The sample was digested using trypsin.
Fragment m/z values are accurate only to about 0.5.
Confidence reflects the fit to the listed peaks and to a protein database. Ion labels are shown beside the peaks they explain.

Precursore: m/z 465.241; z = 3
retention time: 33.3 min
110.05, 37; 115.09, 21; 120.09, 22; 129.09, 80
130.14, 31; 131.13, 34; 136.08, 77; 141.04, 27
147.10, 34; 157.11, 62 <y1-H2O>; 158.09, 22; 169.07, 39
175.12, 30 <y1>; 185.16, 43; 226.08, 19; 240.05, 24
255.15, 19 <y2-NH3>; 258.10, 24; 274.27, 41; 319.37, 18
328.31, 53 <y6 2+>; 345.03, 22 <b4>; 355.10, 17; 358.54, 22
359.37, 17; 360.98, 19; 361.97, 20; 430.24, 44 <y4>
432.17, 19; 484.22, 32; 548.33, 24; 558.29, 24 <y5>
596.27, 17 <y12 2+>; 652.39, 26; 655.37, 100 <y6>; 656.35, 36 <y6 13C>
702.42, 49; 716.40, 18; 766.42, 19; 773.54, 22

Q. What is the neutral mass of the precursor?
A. 1392.701 Da, calculated as (m/z − 1.00728) × 3.

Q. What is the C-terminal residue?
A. R (arginine).

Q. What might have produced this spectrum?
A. SDAAPTPVPQSAPR 99%

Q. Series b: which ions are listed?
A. b4.